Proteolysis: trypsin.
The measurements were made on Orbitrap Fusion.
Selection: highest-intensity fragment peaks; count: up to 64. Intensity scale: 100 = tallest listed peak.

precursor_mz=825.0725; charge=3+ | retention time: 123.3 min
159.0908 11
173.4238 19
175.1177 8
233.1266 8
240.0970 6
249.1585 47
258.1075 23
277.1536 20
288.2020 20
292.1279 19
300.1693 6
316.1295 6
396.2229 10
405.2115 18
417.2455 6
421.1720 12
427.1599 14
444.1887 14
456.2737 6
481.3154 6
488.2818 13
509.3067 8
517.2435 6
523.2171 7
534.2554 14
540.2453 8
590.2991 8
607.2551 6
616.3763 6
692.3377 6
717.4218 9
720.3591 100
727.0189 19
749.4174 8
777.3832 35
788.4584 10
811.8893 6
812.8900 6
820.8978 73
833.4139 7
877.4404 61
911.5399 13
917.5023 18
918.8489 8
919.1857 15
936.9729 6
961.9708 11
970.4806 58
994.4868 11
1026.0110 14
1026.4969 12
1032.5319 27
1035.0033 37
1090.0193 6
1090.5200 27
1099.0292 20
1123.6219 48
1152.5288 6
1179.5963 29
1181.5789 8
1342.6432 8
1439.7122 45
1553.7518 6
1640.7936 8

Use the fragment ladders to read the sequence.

The neutral mass of the precursor (m/z 825.0725, 3+) is 2472.196 Da.

The y series is read from the C-terminus and starts from water plus a proton (19.018):
y1 175.1177: +156.0999 = R
y2 288.2020: +113.0843 = L/I
y3 417.2455: +129.0435 = E
y4 488.2818: +71.0363 = A
y5 616.3763: +128.0945 = K
y6 717.4218: +101.0455 = T
y7 788.4584: +71.0366 = A
y8 917.5023: +129.0439 = E
y9 1032.5319: +115.0296 = D
y10 1179.5963: +147.0644 = F
y11 1342.6432: +163.0469 = Y
y12 1439.7122: +97.0690 = P
y13 1553.7518: +114.0396 = N
y14 1640.7936: +87.0418 = S
End of the y ladder to MH+: 832.41 = a stretch of undetermined residues

The b ladder begins at 1.007 (a proton) and is read from the N-terminus:
b2 277.1536: +276.1463 = a gap, perhaps L/I + Y
b3 405.2115: +128.0579 = Q
b4 534.2554: +129.0439 = E
b6 833.4139: +299.1585 = a gap, perhaps L/I + W

Together the steps give {276.1463}QE{299.1585}SNPYFDEATKAELR, with each open stretch written as its mass. L stands for leucine or isoleucine, which have the same mass.

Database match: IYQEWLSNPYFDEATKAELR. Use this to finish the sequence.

276.1463 = IY (calculated 276.147)
299.1585 = WL (calculated 299.163)
Whole peptide: calculated 2472.196 Da, measured 2472.196.

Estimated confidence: 0.99
Peak assignments:
159.0908: immonium W
175.1177: y(1)
240.0970: internal QE-H2O
249.1585: a(2)
258.1075: internal QE
277.1536: b(2)
288.2020: y(2)
292.1279: internal YQ
300.1693: internal WL
316.1295: internal EW
405.2115: b(3)
417.2455: y(3)
421.1720: internal YQE
444.1887: internal QEW
488.2818: y(4)
523.2171: internal PYFD
534.2554: b(4)
590.2991: y(10) 2+
616.3763: y(5)
717.4218: y(6)
720.3591: y(12) 2+
777.3832: y(13) 2+
788.4584: y(7)
811.8893: y(14)-H2O 2+
820.8978: y(14) 2+
833.4139: b(6)
877.4404: y(15) 2+
917.5023: y(8)
961.9708: y(16)-NH3 2+
970.4806: y(16) 2+
1026.4969: y(17)-NH3 2+
1032.5319: y(9)
1035.0033: y(17) 2+
1090.0193: y(18)-H2O 2+
1090.5200: y(18)-NH3 2+
1099.0292: y(18) 2+
1179.5963: y(10)
1342.6432: y(11)
1439.7122: y(12)
1553.7518: y(13)
1640.7936: y(14)